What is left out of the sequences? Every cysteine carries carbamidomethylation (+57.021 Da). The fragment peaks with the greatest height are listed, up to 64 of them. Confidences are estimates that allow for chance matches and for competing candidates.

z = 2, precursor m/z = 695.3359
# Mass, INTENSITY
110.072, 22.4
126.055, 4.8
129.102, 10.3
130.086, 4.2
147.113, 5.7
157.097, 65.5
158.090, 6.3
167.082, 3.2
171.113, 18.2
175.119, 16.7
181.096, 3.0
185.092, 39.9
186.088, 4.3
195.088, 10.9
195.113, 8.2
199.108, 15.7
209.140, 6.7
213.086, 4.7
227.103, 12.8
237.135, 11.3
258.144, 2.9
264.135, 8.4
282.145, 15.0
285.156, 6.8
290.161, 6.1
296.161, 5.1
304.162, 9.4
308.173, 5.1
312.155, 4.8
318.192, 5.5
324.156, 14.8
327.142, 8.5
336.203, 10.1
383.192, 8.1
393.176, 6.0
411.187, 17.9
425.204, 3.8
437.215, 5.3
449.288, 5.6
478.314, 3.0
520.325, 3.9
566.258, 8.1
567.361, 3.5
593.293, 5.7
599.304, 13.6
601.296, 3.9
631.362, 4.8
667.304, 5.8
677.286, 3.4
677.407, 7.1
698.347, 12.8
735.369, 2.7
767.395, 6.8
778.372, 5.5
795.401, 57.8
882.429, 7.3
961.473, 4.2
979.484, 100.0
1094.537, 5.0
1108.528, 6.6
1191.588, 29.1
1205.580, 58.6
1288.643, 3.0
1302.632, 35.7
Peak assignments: 175.119 -> y1; 304.162 -> y2; 601.296 -> y5; 698.347 -> y6; 795.401 -> y7; 882.429 -> y8; 979.484 -> y9; 1108.528 -> y10; 1205.580 -> y11; 1302.632 -> y12; 185.092 -> b2; 282.145 -> b3; 411.187 -> b4; 158.090 -> y1-NH3; 778.372 -> y7-NH3; 961.473 -> y9-H2O; 167.082 -> b2-H2O; 264.135 -> b3-H2O; 393.176 -> b4-H2O; 157.097 -> a2; 383.192 -> a4; 195.113 -> int. PP; 199.108 -> int. PE-CO; 227.103 -> int. PE; 324.156 -> int. PPE
Top candidate: SPPEPSPPPAEER
P(correct): 0.99
PTMs: none | Precursor error: +0.0 ppm | Backbone bonds with an ion: 10 of 12 | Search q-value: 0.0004 | Organism: Spodoptera frugiperda | Residues the ladder does not order: P9-E11

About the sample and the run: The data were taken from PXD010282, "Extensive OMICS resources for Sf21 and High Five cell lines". Species in the dataset: Spodoptera frugiperda and Trichoplusia ni. Experimental condition: strain: Sf21; material: cells; extract: tryptic peptides, high pH reversed-phase prefractionated; method: MaxQuant Andromeda peak list, HCD FTMS. The peptides come from proteins digested with trypsin. Fragment peaks have been charge-reduced to 1+ wherever their charge could be determined.